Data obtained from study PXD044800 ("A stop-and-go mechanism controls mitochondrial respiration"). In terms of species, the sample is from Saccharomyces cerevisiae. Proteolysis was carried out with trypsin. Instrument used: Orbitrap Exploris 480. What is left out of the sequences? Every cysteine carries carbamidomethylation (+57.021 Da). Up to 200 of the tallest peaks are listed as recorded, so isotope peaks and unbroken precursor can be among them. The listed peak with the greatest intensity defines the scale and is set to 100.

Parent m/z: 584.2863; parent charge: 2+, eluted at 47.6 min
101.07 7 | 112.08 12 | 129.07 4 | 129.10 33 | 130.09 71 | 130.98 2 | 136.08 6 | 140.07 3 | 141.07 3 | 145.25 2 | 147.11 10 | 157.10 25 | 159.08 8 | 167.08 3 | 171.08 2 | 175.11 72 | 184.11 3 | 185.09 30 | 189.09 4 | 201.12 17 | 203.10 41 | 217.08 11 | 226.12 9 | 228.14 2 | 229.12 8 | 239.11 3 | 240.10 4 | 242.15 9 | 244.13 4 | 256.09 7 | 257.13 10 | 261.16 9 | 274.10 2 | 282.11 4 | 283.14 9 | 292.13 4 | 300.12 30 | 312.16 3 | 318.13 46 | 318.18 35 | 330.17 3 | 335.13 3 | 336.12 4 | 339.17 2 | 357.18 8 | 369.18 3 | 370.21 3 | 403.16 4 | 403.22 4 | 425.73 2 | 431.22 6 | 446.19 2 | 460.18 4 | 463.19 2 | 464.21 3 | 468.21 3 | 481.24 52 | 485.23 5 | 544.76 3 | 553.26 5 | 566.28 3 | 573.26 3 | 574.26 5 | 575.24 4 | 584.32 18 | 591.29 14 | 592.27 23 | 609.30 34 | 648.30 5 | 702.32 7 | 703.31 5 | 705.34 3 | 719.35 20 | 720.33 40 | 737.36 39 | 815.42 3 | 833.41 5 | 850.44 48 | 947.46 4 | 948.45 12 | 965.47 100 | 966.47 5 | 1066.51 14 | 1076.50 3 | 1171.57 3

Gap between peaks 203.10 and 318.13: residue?
The separation is 115.03, consistent with aspartate (D) at residue mass 115.03.

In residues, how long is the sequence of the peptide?
The peptide is 10 residues long.

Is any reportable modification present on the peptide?
No.

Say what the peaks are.
147.11 y1 +K
261.16 y2 +N
318.18 y3 +G
481.24 y4 +Y
609.30 y5 +Q
737.36 y6 +Q
850.44 y7 +L
425.73 y7^2+
965.47 y8 +D
1066.51 y9 +T
203.10 b2 +TT
318.13 b3 +D
431.22 b4 +L
129.10 y1-H2O
130.09 y1-NH3
244.13 y2-NH3
464.21 y4-NH3
592.27 y5-NH3
720.33 y6-NH3
833.41 y7-NH3
947.46 y8-H2O
948.45 y8-NH3
185.09 b2-H2O
300.12 b3-H2O
175.11 a2
403.22 a4
189.09 int TD-CO
201.12 int DL-CO
217.08 int TD
229.12 int DL
242.15 int LQ
257.13 int QQ
292.13 int QY
312.16 int TDL-H2O
330.17 int TDL
335.13 int YGN
357.18 int DLQ
463.19 int QYGN
485.23 int DLQQ
101.07 immonium Q
136.08 immonium Y
966.47 y8 M+1

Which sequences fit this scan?
TTDLQQYGNK [firm, 99%]

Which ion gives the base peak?
The signal at m/z 965.47 corresponds to y8, namely the last 8 residues (DLQQYGNK), charge 1+.

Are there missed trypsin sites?
There are none.

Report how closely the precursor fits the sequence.
Referenced to the computed m/z of 584.2857, the error is +1.1 ppm.